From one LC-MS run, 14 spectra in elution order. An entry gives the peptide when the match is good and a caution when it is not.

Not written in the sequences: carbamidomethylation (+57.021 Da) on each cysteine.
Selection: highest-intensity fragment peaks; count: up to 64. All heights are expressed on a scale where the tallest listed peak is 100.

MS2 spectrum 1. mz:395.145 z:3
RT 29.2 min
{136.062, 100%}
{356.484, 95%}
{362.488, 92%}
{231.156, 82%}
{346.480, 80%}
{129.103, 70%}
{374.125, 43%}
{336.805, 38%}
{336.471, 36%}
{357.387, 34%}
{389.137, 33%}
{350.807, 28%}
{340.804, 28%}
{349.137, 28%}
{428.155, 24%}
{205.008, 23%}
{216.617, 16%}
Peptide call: not identified

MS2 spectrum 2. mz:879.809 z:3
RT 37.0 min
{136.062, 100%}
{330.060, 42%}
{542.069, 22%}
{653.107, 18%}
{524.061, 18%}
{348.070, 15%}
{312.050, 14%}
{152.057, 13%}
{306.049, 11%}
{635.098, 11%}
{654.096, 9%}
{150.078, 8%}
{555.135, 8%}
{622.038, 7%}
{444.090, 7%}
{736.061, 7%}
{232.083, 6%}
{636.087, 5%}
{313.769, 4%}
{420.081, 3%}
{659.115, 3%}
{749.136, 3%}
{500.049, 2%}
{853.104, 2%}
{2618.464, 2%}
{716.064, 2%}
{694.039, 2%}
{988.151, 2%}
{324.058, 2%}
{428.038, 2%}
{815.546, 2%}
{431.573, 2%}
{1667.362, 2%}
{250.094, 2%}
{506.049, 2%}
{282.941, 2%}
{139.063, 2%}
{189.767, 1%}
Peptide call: no confident match

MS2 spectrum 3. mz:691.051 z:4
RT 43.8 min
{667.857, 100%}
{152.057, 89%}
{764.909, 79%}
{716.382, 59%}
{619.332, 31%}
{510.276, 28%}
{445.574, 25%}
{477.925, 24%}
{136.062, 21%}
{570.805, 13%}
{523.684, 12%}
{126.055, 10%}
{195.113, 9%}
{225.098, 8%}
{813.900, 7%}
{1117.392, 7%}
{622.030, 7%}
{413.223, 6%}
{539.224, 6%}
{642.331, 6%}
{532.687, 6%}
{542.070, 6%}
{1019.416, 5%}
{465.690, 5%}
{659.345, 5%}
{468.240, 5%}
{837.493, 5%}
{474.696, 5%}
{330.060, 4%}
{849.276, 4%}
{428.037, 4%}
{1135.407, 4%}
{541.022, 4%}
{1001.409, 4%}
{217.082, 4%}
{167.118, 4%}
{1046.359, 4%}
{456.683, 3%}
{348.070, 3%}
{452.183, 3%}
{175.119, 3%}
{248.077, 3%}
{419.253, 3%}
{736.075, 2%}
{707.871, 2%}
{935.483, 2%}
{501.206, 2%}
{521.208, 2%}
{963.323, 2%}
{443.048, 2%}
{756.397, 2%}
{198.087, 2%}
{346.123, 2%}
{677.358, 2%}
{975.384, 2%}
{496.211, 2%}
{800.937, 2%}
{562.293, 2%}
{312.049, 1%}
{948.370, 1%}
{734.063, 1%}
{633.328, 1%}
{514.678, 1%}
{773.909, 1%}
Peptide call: SHSGTS(ph)PDNTAPPPPPPRPQPSHS(ph)R [30%]; alternatively SHSGTS(ph)PDNTAPPPPPPRPQPS(ph)HSR [25%]; alternatively SHS(ph)GTSPDNTAPPPPPPRPQPSHS(ph)R [15%]; alternatively SHS(ph)GTSPDNTAPPPPPPRPQPS(ph)HSR [15%]
Peak identities for the leading candidate: {"y12-H3PO4++": 667.857, "y14-H3PO4++": 764.909, "y13-H3PO4++": 716.382, "y11-H3PO4++": 619.332, "y10-H3PO4++": 570.805, "b10-H2O++": 523.684, "int PP": 195.113, "b2": 225.098, "y14++": 813.900, "b11-H2O": 1117.392, "b6-H3PO4": 539.224, "b10++": 532.687, "b8": 849.276, "b11": 1135.407, "int PP-CO": 167.118, "b10-H2O": 1046.359, "y1": 175.119, "b9": 963.323}

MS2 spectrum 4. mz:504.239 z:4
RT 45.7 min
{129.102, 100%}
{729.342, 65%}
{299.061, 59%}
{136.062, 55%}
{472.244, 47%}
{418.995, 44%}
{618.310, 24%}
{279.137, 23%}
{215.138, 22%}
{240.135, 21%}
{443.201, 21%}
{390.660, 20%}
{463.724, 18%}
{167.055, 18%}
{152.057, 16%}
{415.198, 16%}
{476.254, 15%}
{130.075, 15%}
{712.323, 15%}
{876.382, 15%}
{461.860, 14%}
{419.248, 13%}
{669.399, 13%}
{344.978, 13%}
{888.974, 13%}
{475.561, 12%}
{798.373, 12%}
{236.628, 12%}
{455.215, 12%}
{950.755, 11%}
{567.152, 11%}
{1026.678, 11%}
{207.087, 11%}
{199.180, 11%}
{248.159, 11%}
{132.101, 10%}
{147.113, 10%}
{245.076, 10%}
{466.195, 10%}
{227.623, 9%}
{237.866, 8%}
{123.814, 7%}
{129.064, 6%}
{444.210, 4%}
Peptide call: unassigned

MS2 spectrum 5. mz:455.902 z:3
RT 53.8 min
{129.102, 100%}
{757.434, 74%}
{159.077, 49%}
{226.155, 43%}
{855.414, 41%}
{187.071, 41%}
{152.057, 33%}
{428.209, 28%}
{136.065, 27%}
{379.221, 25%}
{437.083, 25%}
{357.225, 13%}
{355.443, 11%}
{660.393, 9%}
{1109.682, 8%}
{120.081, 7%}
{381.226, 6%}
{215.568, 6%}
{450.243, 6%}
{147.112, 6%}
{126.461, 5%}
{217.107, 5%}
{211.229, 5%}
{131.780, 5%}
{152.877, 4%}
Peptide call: DAVPKPPLS(ph)PHK [98%]
Peak identities: {"y1-H2O": 129.102, "y7-H3PO4": 757.434, "a2": 159.077, "int PK": 226.155, "y7": 855.414, "b2": 187.071, "y7++": 428.209, "y7-H3PO4++": 379.221, "y6-H3PO4": 660.393, "y3": 381.226, "y4-H3PO4": 450.243, "y1": 147.112}

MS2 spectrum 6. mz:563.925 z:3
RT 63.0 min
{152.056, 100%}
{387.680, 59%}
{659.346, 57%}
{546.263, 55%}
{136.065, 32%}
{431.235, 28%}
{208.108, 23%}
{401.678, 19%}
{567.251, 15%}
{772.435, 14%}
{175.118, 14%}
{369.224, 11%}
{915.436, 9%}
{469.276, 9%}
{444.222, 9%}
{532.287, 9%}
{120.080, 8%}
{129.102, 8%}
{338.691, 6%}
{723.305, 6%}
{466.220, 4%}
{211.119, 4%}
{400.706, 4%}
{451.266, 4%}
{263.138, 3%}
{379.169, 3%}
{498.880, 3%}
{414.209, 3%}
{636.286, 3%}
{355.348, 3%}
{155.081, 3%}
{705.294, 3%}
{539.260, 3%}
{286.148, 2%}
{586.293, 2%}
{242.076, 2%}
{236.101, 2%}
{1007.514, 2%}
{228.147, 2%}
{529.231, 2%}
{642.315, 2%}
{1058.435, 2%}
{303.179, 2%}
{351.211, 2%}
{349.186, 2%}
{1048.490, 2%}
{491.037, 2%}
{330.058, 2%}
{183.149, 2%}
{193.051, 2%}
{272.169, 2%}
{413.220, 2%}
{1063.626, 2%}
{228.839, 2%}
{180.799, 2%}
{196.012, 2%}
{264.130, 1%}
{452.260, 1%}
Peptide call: KT(ph)SAVSS(ph)PLLDQQR [35%]; alternatively KTS(ph)AVSS(ph)PLLDQQR [30%]; alternatively KT(ph)SAVS(ph)SPLLDQQR [15%]; alternatively KTS(ph)AVS(ph)SPLLDQQR [15%]
Peak identities for the leading candidate: {"y5": 659.346, "y4": 546.263, "y3": 431.235, "b5": 567.251, "y6": 772.435, "y1": 175.118, "b5-H3PO4": 469.276, "b7-H3PO4": 723.305, "y3-NH3": 414.209, "a5": 539.260, "y2-NH3": 286.148, "y4-NH3": 529.231, "y5-NH3": 642.315, "y2": 303.179}

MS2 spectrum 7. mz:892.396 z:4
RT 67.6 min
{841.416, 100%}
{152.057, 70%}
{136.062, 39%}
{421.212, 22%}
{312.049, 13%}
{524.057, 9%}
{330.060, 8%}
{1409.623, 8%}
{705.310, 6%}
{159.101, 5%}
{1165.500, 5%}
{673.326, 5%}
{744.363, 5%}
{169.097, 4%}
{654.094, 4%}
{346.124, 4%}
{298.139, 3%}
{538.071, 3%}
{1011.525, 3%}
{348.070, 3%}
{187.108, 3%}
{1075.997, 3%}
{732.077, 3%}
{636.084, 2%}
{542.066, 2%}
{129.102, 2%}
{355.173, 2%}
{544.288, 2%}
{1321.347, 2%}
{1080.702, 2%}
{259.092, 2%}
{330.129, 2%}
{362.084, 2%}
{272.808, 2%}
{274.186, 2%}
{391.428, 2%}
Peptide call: VSEEAESQQQWDTSKGEQVS(ph)QNGLPAEQGSPR [20%]; alternatively VSEEAES(ph)QQQWDTSKGEQVSQNGLPAEQGSPR [15%]; alternatively VSEEAESQQQWDTS(ph)KGEQVSQNGLPAEQGSPR [15%]; alternatively VSEEAESQQQWDT(ph)SKGEQVSQNGLPAEQGSPR [10%]
Peak identities for the leading candidate: {"y8": 841.416, "y8++": 421.212, "y25-NH3++": 1409.623, "y6": 673.326, "y7": 744.363, "b2-H2O": 169.097, "int SEE": 346.124, "b3-H2O": 298.139, "y10": 1011.525, "b2": 187.108, "y5": 544.288, "int EE": 259.092, "int EEA": 330.129}

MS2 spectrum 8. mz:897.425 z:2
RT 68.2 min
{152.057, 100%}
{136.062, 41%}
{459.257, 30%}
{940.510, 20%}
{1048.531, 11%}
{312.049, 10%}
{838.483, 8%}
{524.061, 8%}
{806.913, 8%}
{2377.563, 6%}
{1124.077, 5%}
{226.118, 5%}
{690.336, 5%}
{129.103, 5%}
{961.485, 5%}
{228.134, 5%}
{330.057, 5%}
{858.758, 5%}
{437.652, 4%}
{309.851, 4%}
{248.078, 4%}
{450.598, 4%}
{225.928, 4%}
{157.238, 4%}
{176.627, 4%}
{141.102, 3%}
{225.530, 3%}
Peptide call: none found

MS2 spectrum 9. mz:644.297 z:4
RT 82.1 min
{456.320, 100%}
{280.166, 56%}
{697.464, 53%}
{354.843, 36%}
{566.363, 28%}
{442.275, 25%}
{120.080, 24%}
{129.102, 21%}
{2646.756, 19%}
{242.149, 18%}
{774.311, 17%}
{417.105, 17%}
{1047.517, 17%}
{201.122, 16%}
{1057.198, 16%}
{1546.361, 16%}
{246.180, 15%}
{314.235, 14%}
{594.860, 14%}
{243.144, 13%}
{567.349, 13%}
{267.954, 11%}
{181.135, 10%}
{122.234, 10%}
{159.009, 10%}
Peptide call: no peptide assigned

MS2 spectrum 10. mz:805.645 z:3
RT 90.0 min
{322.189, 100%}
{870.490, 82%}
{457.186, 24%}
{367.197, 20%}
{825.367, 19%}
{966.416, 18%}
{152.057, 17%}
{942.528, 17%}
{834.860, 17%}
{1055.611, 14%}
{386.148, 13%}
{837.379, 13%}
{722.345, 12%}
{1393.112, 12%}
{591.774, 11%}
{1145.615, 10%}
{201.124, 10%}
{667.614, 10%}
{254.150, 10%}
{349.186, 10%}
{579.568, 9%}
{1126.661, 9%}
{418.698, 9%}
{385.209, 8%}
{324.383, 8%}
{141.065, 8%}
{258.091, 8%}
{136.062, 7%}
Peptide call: none found

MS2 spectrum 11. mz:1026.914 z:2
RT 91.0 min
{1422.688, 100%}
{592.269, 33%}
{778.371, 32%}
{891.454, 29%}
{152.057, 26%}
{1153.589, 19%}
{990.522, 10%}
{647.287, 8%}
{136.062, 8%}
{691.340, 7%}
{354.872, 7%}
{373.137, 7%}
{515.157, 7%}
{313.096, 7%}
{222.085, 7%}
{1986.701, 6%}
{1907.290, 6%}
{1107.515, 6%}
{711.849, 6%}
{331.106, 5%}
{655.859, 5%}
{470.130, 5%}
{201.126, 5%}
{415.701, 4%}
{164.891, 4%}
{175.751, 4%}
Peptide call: DSS(ph)TCPGDYVLSVSENSR [40%]; alternatively DS(ph)STCPGDYVLSVSENSR [35%]; alternatively DSST(ph)CPGDYVLSVSENSR [15%]
Peak identities for the leading candidate: {"y13": 1422.688, "y5": 592.269, "y7": 778.371, "y8": 891.454, "y10": 1153.589, "y9": 990.522, "y6": 691.340, "b4-H3PO4": 373.137, "y13++": 711.849, "int LS": 201.126}

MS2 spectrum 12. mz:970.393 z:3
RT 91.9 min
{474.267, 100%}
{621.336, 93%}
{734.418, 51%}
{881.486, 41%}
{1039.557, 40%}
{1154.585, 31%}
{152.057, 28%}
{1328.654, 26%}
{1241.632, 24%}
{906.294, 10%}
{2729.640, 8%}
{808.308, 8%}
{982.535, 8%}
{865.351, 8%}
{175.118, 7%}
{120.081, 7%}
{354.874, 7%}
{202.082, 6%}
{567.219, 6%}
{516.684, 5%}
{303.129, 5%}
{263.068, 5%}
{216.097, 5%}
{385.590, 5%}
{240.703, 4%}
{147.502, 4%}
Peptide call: QGS(ph)RES(ph)TDGSTNSNSSDGTFIFPTTR [10%]; alternatively QGS(ph)RESTDGS(ph)TNSNSSDGTFIFPTTR [10%]; alternatively QGSRES(ph)TDGS(ph)TNSNSSDGTFIFPTTR [5%]; alternatively QGS(ph)RESTDGSTNS(ph)NSSDGTFIFPTTR [5%]
Peak identities for the leading candidate: {"y4": 474.267, "y5": 621.336, "y6": 734.418, "y7": 881.486, "y9": 1039.557, "y10": 1154.585, "y12": 1328.654, "y8": 982.535, "y1": 175.118, "imm F": 120.081, "int NS": 202.082, "int STN": 303.129, "int TN": 216.097}

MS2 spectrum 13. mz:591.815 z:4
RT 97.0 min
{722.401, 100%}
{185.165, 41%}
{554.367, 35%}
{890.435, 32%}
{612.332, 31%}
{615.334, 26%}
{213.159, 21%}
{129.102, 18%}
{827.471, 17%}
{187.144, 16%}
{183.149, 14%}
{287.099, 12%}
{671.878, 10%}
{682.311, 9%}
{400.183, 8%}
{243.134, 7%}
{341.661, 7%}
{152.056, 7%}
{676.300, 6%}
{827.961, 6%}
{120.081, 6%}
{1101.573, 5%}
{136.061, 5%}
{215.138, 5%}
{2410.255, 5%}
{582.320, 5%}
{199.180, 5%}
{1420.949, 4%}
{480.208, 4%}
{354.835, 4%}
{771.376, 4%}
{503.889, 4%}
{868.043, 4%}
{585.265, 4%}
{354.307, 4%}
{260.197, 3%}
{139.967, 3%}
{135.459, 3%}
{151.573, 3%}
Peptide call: no confident match

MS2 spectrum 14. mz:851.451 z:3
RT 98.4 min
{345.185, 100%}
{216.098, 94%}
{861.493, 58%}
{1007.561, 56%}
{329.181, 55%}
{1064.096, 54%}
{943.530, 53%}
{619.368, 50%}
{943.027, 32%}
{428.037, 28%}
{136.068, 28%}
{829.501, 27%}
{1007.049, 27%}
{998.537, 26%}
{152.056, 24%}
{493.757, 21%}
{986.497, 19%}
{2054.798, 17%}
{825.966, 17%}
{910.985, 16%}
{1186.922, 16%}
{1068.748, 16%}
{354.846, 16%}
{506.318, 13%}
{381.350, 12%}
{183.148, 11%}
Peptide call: TNILQYASTRPPTLS(ph)PIPHIPR [75%]; alternatively TNILQYASTRPPT(ph)LSPIPHIPR [5%]; alternatively TNILQYAS(ph)TRPPTLSPIPHIPR [5%]
Peak identities for the leading candidate: {"b2": 216.098, "y16-H3PO4++": 861.493, "b3": 329.181, "y17-H3PO4++ iso1": 943.530, "y5": 619.368, "y17-H3PO4++": 943.027, "y7": 829.501, "y18-H3PO4++": 1007.049, "y15-H3PO4++": 825.966, "y9-H3PO4++": 506.318}

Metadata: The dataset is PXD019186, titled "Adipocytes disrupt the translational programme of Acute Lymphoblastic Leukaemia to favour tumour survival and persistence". Sample organism: Homo sapiens. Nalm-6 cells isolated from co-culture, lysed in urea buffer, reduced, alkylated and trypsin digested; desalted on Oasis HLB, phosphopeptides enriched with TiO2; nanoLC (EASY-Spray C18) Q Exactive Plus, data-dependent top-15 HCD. Protease for the digest: trypsin.